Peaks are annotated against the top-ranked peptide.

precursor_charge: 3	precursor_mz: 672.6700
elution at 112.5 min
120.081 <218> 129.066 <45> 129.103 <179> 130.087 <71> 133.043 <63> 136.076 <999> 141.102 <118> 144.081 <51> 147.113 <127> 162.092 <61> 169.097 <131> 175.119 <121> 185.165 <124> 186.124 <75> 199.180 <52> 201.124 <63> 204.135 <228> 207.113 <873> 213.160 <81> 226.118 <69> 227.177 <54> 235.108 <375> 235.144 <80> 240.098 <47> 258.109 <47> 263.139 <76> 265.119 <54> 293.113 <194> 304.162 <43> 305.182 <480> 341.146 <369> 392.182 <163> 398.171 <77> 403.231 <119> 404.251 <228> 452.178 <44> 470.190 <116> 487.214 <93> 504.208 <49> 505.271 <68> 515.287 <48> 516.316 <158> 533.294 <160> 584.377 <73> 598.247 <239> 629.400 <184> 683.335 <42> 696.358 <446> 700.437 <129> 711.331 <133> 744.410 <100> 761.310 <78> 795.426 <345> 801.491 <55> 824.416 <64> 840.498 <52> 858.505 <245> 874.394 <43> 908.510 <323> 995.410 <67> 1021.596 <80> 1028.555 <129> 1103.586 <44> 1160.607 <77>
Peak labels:
imm. F	120.081
internal AG	129.066
y1-H2O	129.103
y1-NH3	130.087
imm. Y	136.076
internal PA-CO	141.102
y1	147.113
internal PA	169.097
internal LV-CO	185.165
internal IL-CO	199.180
internal VT	201.124
y2	204.135
a2	207.113
internal LV	213.160
internal PAG	226.118
internal IL	227.177
b2	235.108
internal VY-CO	235.144
internal EQ-H2O	240.098
internal EQ	258.109
internal VY	263.139
internal YE-CO	265.119
internal YE	293.113
y3	305.182
internal PAGD	341.146
internal VYE	392.182
b3	398.171
y4	404.251
internal PAGDE	470.190
y5-H2O	515.287
y5	533.294
internal PAGDEQ	598.247
y6	696.358
y7	795.426
y8	908.510
b9	995.410
y9	1021.596
Interpretation: SFYPAGDEQILVYEVTGK
Assignment confidence: 99%
Could also be: nothing close
Monoisotopic mass: 2014.9888 Da | Error: -0.3 ppm | Backbone bonds with an ion: 11 of 17 | Measured neutral mass: 2014.988 Da
Probably mixed in: KGLATLC[+57.0215]IGGGMGTALIVER/3 at m/z 673.04, with y1 175.119, b2 186.124, y2 304.162, y3 403.231, y4 516.316, b6 584.377, y5 629.400, y6 700.437, b7 744.410, y8 858.505, b11 1028.555, y11 1103.586, y12 1160.607

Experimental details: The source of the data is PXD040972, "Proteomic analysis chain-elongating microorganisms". The sample: organism: Clostridium kluyveri-dominated enrichment culture; material: cell pellet; medium: mineral medium. The digest was prepared with trypsin. Acquisition: HCD on Q Exactive.